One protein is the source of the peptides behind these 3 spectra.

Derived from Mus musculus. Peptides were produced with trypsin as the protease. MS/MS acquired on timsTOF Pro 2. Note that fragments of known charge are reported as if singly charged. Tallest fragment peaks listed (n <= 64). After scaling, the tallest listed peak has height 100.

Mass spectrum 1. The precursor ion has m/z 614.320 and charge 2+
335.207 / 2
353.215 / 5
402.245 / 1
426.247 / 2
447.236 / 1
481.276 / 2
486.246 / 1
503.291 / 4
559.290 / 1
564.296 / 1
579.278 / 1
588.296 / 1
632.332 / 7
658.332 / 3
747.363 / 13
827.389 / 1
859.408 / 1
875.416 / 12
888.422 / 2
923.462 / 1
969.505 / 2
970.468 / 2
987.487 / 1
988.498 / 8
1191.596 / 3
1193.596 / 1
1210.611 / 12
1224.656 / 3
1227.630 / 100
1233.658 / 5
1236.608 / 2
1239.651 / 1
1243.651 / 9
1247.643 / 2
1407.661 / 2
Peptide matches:
#1 (-17.03)-QKLQDETNLR, confident
Matched peaks: y3 402.245, y4 503.291, y5 632.332, y6 747.363, y7 875.416, y8 988.498, b3 353.215, b4 481.276, y8-NH3 2+ 486.246, b3-H2O 335.207, b5-NH3 579.278, precursor 1227.630

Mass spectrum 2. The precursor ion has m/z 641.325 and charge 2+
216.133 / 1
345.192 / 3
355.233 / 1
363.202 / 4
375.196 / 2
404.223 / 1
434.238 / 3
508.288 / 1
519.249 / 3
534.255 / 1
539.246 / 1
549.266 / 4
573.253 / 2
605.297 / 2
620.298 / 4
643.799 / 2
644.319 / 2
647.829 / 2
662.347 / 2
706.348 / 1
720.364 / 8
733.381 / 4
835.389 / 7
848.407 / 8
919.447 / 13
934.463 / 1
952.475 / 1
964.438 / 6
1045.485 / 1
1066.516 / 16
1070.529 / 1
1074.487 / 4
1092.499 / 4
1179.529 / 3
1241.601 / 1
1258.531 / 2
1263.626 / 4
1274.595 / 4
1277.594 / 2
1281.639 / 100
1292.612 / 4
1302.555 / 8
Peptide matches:
#1 SKFADLTDAASR, confident
Matched peaks: y4 404.223, y5 519.249, y6 620.298, y7 733.381, y8 848.407, y9 919.447, y10 1066.516, b2 216.133, b3 363.202, b4 434.238, b5 549.266, b6 662.347, b3-H2O 345.192, precursor 1281.639

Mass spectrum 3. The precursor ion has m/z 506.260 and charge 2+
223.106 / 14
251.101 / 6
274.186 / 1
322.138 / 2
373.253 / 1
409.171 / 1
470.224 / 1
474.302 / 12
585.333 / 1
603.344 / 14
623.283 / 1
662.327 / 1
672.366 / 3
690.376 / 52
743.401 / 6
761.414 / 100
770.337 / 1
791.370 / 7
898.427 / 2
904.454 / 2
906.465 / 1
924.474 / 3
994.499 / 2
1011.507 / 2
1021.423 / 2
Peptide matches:
#1 SYASETVVR, confident
Matched peaks: y2 274.186, y3 373.253, y4 474.302, y5 603.344, y6 690.376, y7 761.414, y8 924.474, b2 251.101, b3 322.138, b4 409.171, y5-H2O 585.333, y6-H2O 672.366, y7-H2O 743.401, y8-H2O 906.465, a2 223.106, precursor 1011.507

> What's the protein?
Glial fibrillary acidic protein (Gfap, P03995).

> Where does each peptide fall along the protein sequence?
SYASETVVR (12-20), QKLQDETNLR (150-159), SKFADLTDAASR (256-267).

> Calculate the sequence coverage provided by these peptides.
covered=31; length=430 residues; coverage=7%